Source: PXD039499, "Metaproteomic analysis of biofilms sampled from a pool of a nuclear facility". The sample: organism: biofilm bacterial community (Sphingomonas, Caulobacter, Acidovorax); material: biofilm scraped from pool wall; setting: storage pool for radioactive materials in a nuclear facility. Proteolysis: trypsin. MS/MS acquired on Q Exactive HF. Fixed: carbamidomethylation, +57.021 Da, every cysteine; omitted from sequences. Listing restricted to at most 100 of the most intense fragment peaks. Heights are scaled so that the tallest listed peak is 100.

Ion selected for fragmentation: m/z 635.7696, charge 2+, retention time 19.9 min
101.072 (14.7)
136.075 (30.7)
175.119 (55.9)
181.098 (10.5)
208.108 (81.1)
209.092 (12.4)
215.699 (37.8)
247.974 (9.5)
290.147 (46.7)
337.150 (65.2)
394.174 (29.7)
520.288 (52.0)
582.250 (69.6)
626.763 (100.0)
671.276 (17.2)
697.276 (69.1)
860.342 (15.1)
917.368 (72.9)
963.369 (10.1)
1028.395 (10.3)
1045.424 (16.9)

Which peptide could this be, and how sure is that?
QPQGYDYEDR (confidence 99%)

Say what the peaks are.
626.763  prec-18^2
208.108  b2-18
917.368  y7
582.250  y4
697.276  y5
337.150  b3-17
175.119  y1
290.147  y2
136.075  imm. Y
394.174  b4-17
671.276  b6-18
1045.424  y8
860.342  y6
101.072  a1
209.092  b2-17
1028.395  y8-17

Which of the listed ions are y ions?
y1, y2, y4, y5, y6, y7 and y8.

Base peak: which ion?
m/z: 626.763 | Ion: prec-18^2 | Description: the whole peptide after loss of water

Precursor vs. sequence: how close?
Theoretical m/z = 635.7704, thus error = -1.2 ppm.